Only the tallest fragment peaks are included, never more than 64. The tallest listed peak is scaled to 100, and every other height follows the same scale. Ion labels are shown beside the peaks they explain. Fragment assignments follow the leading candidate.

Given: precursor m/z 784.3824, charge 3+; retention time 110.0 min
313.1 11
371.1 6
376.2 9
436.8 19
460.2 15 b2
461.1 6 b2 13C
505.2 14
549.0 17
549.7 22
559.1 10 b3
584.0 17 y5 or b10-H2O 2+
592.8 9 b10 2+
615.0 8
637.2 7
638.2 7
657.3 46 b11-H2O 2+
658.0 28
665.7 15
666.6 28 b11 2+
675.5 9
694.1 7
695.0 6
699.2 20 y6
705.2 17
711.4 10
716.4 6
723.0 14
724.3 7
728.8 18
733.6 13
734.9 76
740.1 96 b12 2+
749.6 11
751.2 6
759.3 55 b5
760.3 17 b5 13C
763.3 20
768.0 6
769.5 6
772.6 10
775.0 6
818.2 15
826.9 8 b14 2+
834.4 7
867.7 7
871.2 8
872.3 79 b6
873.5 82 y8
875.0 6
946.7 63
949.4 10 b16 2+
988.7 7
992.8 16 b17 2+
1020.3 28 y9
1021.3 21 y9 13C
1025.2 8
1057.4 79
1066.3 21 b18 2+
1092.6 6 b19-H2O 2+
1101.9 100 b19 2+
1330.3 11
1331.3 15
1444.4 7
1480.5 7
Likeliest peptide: (+229.16)-ETVTVLPGASFFSSDESFAM, strong
PTMs: a TMT 6/10/11-plex tag on the N-terminus | Molecular formula: C103[13C]4H160N21[15N]O35S | Share of listed intensity explained: 51% | Bond coverage: 12 of 19 | Protein's organism: Mus musculus

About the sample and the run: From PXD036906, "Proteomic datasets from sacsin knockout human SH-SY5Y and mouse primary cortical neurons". The sample derives from Mus musculus. For digestion, trypsin was used. Peptide fragmentation: CID. Fragment masses are of low resolution, good to about 0.5 m/z.